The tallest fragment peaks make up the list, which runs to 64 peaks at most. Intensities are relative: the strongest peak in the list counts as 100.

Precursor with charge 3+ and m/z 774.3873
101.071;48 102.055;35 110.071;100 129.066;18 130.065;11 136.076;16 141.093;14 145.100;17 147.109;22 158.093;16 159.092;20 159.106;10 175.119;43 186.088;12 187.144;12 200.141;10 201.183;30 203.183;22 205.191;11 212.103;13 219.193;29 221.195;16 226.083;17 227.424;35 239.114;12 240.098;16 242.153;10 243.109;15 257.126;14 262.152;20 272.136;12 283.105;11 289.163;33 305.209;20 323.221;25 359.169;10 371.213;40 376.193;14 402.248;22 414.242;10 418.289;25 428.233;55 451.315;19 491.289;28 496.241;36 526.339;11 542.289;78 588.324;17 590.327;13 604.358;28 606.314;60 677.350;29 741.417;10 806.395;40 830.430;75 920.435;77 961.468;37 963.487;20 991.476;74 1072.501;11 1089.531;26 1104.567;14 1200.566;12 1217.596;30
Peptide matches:
1. (itraq8)-WDAENAIQQMGGQWLGGR (confidence 99%)
Modified residues: an iTRAQ 8-plex tag on the N-terminus | Theoretical neutral mass: 2320.1326 Da | Mass error: +3.2 ppm | Matched intensity: 49% | Neutral mass: 2320.140 Da | Residues the ladder does not order: G11-Q13
Peaks accounted for: Imm-Q = 101.071, Imm-E = 102.055, y1-NH3 = 158.093, Imm-W = 159.092, y1 = 175.119, NA internal = 186.088, GGQ internal = 243.109, QQ internal = 257.126, y3-NH3 = 272.136, y3 = 289.163, y4 = 402.248, b1 = 491.289, y5 = 588.324, b2 = 606.314, b3 = 677.350, b4 = 806.395, y8 = 830.430, b5 = 920.435, y9 = 961.468, a6 = 963.487, b6 = 991.476, y10-NH3 = 1072.501, y10 = 1089.531, b7 = 1104.567, y11-NH3 = 1200.566, y11 = 1217.596

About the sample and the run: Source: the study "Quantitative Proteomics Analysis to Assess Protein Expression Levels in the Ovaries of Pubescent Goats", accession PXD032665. organism=Capra hircus. Recorded for this sample: strain: Anhui white goat; material: ovary; itraq mix: prepubertal and pubertal ovaries. Digestion of the proteins employed trypsin. Measurements were performed with Q Exactive HF as the instrument.